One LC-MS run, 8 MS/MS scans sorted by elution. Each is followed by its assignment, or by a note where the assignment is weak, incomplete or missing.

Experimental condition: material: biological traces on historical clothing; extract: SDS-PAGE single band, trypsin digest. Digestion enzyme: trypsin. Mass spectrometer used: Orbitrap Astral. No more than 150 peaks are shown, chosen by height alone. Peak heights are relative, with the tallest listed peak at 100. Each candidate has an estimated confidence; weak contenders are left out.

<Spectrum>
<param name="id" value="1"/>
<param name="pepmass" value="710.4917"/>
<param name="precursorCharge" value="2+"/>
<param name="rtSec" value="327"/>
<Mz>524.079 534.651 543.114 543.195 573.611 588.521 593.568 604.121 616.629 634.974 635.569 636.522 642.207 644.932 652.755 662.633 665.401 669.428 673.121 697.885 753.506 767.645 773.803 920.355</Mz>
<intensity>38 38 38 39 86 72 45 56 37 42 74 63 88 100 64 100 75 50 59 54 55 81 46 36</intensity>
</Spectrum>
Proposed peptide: unassigned

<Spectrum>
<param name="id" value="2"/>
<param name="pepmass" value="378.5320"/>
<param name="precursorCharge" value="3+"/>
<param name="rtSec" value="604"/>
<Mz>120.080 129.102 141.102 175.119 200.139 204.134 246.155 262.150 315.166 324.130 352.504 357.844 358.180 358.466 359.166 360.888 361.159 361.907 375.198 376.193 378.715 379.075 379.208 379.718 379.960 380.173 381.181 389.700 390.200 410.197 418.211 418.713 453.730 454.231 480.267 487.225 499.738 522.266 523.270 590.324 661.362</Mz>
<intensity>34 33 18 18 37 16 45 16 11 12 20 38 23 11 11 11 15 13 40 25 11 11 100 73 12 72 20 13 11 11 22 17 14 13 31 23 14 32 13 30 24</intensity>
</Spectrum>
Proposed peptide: NIAGPSNPHAR
Estimated confidence: probable, 95%
Mass error: +0.4 ppm; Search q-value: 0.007
Fragment assignments: y1 at 175.119, a2 at 200.139, y2 at 246.155, y7 2+ at 389.700, y7 2+ isotope at 390.200, y8 2+ at 418.211, y8 2+ isotope at 418.713, y9 2+ at 453.730, y9 2+ isotope at 454.231, y4 at 480.267, b6-H2O at 522.266, b6-H2O isotope at 523.270

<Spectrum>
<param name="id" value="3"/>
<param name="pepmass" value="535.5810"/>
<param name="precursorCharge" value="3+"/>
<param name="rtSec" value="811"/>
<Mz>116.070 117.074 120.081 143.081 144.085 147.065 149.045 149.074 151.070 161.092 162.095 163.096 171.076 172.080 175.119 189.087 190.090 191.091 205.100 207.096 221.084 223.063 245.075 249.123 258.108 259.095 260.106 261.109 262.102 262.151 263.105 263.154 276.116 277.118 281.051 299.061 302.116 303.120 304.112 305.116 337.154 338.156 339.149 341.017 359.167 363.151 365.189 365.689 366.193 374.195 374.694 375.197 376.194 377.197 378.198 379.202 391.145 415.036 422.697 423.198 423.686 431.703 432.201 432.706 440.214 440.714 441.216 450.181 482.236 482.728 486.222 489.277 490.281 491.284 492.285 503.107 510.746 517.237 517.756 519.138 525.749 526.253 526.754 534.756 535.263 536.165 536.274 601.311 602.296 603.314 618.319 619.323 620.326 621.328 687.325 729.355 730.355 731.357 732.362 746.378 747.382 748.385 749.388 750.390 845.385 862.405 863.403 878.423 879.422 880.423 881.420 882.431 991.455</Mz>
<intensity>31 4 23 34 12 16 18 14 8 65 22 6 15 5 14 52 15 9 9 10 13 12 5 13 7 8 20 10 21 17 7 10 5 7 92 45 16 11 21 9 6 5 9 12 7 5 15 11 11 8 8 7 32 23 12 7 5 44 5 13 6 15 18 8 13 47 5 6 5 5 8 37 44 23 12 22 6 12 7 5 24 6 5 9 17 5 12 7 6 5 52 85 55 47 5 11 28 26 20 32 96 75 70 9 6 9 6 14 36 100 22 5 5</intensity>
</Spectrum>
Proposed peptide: not identified

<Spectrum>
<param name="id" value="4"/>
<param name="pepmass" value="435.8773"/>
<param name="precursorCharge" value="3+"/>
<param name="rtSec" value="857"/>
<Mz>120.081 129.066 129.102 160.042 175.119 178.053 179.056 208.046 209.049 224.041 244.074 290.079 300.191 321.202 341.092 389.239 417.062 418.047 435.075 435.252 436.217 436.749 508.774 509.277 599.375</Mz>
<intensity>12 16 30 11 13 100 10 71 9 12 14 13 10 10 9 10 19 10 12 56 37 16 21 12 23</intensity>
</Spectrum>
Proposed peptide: EC(cam)C(cam)EKPLLEK
Estimated confidence: likely, 80%
Fragment assignments: y1-H2O at 129.102, b2 at 290.079, y5 2+ at 300.191, y3 at 389.239, y8 2+ at 508.774, y8 2+ isotope at 509.277, y5 at 599.375

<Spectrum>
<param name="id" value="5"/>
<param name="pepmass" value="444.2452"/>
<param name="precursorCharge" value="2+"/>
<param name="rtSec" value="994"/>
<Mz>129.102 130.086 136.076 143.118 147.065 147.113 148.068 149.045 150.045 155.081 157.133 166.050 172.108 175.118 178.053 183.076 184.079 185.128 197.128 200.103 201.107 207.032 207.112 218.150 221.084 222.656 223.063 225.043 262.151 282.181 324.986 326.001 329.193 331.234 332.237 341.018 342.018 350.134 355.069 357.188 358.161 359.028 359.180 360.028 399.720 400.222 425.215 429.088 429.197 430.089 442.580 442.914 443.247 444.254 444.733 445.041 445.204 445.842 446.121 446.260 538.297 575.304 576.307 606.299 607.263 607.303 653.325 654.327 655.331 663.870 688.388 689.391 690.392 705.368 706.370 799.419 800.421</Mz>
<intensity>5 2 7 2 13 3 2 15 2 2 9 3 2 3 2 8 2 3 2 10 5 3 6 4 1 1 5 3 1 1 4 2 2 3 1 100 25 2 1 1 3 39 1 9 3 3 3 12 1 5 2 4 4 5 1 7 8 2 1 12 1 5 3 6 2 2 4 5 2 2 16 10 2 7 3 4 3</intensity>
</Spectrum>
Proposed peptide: AQLEDIAK
Estimated confidence: probable, 95%
Mass error: -0.2 ppm; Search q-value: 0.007
Fragment assignments: y1-H2O at 129.102, y1-NH3 at 130.086, y1 at 147.113, a2 at 172.108, b2-NH3 at 183.076, b2-NH3 isotope at 184.079, b2 at 200.103, y2 at 218.150, y3 at 331.234, y3 isotope at 332.237, int LED at 358.161, y7-H2O 2+ at 399.720, int EDIA at 429.197, y4 at 446.260, y5 at 575.304, y5 isotope at 576.307, y6 at 688.388, y6 isotope at 689.391, y6 2nd isotope at 690.392, y7-NH3 at 799.419, y7-NH3 isotope at 800.421

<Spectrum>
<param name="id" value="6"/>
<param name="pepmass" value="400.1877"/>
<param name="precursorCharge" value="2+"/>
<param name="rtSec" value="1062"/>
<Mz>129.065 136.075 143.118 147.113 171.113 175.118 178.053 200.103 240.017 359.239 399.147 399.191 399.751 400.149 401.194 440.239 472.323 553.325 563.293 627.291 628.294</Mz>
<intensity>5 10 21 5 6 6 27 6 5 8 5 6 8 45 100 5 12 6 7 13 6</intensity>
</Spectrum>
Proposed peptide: unknown

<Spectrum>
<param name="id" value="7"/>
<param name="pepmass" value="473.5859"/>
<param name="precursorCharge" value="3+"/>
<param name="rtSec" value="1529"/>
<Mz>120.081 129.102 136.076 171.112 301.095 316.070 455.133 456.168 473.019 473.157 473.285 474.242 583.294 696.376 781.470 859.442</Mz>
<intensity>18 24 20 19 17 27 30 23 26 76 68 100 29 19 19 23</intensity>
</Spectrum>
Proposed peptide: VAEFIYLGDHVR
Estimated confidence: probable, 90%
Mass error: +0.3 ppm; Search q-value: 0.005
Fragment assignments: imm(F) at 120.081, imm(Y) at 136.076, b2 at 171.112, y5 at 583.294, y6 at 696.376, y7 at 859.442

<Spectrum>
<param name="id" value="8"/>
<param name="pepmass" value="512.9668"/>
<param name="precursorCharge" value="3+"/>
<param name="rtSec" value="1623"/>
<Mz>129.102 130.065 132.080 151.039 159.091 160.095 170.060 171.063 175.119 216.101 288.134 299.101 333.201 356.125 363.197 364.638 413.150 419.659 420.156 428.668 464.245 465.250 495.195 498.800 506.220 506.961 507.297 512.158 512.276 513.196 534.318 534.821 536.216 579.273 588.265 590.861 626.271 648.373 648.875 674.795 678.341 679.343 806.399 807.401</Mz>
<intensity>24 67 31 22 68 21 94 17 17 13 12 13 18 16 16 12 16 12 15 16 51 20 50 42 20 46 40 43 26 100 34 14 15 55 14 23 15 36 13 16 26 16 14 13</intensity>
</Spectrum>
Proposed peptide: QLDIAPVVAEAVRR
Estimated confidence: probable, 90%
Mass error: +0.1 ppm; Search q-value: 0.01
Fragment assignments: y1 at 175.119, y9 2+ at 498.800, parent-H2O 3+ at 506.961, parent-H2O 3+ isotope at 507.297, y10 2+ at 534.318, y10 2+ isotope at 534.821, y11 2+ at 590.861, y12 2+ at 648.373, y12 2+ isotope at 648.875